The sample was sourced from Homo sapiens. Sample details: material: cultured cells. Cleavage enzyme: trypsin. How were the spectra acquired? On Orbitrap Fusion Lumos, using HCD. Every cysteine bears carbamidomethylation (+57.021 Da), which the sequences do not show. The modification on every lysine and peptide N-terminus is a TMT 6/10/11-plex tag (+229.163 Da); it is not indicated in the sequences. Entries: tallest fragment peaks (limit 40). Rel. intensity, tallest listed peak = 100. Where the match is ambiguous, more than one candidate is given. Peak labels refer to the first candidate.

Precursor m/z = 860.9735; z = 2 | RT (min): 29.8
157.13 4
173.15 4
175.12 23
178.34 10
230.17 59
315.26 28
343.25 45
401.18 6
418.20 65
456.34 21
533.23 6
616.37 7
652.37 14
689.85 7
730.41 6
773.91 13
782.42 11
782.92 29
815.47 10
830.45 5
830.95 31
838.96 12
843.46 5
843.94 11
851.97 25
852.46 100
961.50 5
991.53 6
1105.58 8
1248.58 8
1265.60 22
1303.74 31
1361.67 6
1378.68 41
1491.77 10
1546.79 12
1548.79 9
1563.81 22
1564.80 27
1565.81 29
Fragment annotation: 175.12 [y1 +R] | 418.20 [y3 +NE] | 533.23 [y4 +D] | 991.53 [y6 +TK] | 1105.58 [y7 +N] | 1265.60 [y8 +C] | 1378.68 [y9 +I] | 689.85 [y9++] | 343.25 [b1 +I] | 456.34 [b2 +I] | 616.37 [b3 +C] | 730.41 [b4 +N] | 1303.74 [b7 +TKD] | 652.37 [b7++] | 773.91 [b9++ +NE] | 401.18 [y3-NH3] | 1248.58 [y8-NH3] | 1361.67 [y9-NH3] | 315.26 [a1] | 851.97 [p-H2O++] | 852.46 [p-NH3++] | 230.17 [tag ion]
Potential peptides:
- IICNTKDNER: very high, 99%
Modified residues: only the fixed ones | Formula: C66[13C]8H127N19[15N]2O23S | Intensity explained: 69% | Backbone bonds with an ion: 7 of 9 | Organism: Homo sapiens | Neutral mass: 1719.932 Da | Order not fixed by the main ion series: T5-K6, N8-E9